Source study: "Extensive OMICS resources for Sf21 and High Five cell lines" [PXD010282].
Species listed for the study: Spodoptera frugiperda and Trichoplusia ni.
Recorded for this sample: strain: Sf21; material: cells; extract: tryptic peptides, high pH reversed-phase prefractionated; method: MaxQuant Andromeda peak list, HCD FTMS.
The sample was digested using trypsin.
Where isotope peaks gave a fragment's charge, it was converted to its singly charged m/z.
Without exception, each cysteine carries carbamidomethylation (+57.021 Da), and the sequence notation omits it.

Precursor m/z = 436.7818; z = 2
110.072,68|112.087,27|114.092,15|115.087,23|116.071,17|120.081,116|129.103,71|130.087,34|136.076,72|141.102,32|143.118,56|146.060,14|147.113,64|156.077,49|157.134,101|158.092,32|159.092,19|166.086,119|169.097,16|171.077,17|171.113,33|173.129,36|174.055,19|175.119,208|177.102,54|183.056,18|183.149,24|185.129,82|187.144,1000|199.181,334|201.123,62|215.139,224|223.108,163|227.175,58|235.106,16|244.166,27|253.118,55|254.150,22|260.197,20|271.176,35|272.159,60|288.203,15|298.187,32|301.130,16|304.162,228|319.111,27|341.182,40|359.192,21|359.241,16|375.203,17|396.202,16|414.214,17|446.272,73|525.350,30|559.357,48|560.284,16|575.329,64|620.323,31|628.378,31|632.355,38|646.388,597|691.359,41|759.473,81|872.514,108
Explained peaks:
| m/z | ion |
|---|---|
| 175.119 | y1 +R |
| 288.203 | y2 +I |
| 359.241 | y3 +A |
| 446.272 | y4 +S |
| 559.357 | y5 +L |
| 646.388 | y6 +S |
| 759.473 | y7 +I |
| 227.175 | b2 +II |
| 158.092 | y1-NH3 |
| 271.176 | y2-NH3 |
| 628.378 | y6-H2O |
| 199.181 | a2 |
| 254.150 | int(LSA-H2O) |
| 272.159 | int(LSA) |
| 359.192 | int(SLSA) |
| 112.087 | R-NH3 immonium |
Proposed peptide: IISLSAIR (confident, 99%)
Modifications: none
Formula: C39H73N11O11
Monoisotopic mass: 871.5491 Da
Intensity explained: 32%
Measured neutral mass: 871.549 Da
Termini: one end was not made by the enzyme
Residues whose order the peaks leave open: none